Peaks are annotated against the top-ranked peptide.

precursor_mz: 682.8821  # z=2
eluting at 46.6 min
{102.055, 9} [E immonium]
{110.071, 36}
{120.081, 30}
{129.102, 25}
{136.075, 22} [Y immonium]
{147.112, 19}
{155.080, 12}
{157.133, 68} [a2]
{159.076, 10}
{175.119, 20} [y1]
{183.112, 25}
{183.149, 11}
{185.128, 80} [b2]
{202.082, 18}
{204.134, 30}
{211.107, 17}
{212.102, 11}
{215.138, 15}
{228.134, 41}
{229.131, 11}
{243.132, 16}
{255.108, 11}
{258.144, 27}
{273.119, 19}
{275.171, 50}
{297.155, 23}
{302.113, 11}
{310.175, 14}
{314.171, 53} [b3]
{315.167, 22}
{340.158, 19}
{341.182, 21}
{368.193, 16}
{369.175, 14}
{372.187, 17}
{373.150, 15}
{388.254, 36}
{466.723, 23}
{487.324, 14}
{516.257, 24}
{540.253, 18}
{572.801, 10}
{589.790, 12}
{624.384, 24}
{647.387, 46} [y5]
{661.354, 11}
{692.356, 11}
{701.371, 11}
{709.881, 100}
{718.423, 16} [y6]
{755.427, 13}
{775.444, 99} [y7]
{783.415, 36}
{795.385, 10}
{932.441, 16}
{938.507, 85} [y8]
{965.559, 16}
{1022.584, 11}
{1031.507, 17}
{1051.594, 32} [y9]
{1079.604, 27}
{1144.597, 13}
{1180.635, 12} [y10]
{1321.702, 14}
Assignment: ALEIYGAPIYVR
Estimated confidence: tentative, 50%
Also possible: ALELYGAPIYVR, tentative, 50%
Neutral mass: 1363.750 Da

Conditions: Digest: trypsin. What were the spectra measured on? Q Exactive HF.